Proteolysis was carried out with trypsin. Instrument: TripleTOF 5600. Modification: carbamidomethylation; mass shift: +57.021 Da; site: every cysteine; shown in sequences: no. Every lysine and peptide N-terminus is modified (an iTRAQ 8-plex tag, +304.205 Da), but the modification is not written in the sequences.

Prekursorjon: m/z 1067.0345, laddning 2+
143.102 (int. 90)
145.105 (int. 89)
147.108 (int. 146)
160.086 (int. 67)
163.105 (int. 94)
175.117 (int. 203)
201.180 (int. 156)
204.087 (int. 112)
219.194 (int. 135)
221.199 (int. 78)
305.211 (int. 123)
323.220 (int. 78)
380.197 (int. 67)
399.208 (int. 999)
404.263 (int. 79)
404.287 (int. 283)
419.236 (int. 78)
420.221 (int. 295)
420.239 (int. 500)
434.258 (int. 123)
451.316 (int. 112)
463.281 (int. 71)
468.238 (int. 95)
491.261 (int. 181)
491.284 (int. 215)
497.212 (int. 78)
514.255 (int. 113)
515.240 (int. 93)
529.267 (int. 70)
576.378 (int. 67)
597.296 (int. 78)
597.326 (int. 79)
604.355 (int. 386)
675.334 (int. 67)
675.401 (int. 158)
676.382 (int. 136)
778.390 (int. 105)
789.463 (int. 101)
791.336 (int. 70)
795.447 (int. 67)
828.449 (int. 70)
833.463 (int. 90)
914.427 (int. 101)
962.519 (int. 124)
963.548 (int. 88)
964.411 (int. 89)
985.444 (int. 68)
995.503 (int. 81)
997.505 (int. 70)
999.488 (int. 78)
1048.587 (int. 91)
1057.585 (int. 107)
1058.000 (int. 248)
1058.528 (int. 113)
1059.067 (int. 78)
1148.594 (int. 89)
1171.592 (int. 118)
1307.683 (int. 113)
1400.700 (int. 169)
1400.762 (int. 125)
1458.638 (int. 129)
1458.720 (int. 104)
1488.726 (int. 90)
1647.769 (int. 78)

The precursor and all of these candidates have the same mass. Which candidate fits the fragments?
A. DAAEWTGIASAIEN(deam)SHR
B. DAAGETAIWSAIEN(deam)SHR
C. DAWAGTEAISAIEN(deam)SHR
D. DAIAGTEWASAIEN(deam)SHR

Option D, DAIAGTEWASAIEN(deam)SHR. Matches among the b and y ions: 6 for A, 5 for B, 6 for C and 11 for D.

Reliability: 99%
Annotated peaks: y1 (175.117), whole tag (305.211), y3 (399.208), b1 (420.239), a2 (463.281), b2 (491.284), y4-NH3 (497.212), b3 (604.355), b4 (675.401), b6 (833.463), y8 (914.427), b7 (962.519), precursor-NH3++ (1058.528), b8 (1148.594), y13 (1458.638)